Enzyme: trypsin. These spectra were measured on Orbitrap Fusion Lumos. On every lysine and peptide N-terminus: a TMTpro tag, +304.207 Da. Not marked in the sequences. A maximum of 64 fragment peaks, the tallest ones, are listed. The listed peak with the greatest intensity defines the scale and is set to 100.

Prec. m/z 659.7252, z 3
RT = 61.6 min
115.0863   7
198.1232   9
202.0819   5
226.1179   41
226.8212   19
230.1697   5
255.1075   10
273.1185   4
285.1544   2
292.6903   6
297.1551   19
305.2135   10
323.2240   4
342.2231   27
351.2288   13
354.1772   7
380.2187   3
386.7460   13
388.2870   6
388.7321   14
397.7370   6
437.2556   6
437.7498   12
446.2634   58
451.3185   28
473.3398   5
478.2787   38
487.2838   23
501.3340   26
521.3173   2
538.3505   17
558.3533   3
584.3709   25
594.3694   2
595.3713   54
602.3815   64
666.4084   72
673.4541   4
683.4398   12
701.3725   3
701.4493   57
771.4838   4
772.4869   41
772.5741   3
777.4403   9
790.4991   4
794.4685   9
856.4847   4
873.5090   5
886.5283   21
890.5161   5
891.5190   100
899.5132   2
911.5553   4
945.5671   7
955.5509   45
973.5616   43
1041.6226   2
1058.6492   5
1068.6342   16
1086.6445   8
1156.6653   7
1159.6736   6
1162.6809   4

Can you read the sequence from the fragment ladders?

With a charge of 3+, the precursor at m/z 659.7252 amounts to 1976.154 Da as a neutral molecule.

Start at 19.018 (water plus a proton) and follow the y series from the C-terminus:
y1 451.3185: +432.3007 = K(+304.21)
y2 538.3505: +87.0320 = S
y3 595.3713: +57.0208 = G
y4 666.4084: +71.0371 = A
y5 794.4685: +128.0601 = Q
y6 891.5190: +97.0505 = P
Taking the last y ion from MH+ leaves 1085.64 = unidentified residues

With a proton (1.007) as the starting point, the b ladder from the N-terminus reads:
b2 501.3340: +500.3267 = a gap, perhaps P + V, after taking off the terminal +304.21
b3 602.3815: +101.0475 = T
b4 701.4493: +99.0678 = V
b5 772.4869: +71.0376 = A
b6 886.5283: +114.0414 = N
b7 973.5616: +87.0333 = S
b8 1086.6445: +113.0829 = L/I

These singly charged ions give only part of the sequence: {500.3267}TVANSLPQAGSK. I and L are not distinguished.

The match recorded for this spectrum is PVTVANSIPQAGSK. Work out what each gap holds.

(+304.21)-PV weighs 500.328, for the gap of 500.3267.
The whole peptide comes to 1976.155 Da, against 1976.154 measured.

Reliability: 0.99
Marked peaks:
* 198.1232 = internal-PQ-28
* 202.0819 = internal-NS
* 226.1179 = internal-PQ
* 255.1075 = internal-ANS-18
* 273.1185 = internal-ANS
* 285.1544 = internal-VAN
* 297.1551 = internal-PQA
* 305.2135 = tag ion
* 354.1772 = internal-PQAG
* 388.7321 = y5-18^2
* 397.7370 = y5^2
* 437.2556 = y6-18^2
* 437.7498 = y6-17^2
* 446.2634 = y6^2
* 451.3185 = y1
* 473.3398 = a2
* 501.3340 = b2
* 538.3505 = y2
* 584.3709 = b3-18
* 595.3713 = y3
* 602.3815 = b3
* 666.4084 = y4
* 673.4541 = a4
* 683.4398 = b4-18
* 701.4493 = b4
* 772.4869 = b5
* 777.4403 = y5-17
* 794.4685 = y5
* 873.5090 = y6-18
* 886.5283 = b6
* 891.5190 = y6
* 945.5671 = a7
* 955.5509 = b7-18
* 973.5616 = b7
* 1058.6492 = a8
* 1068.6342 = b8-18
* 1086.6445 = b8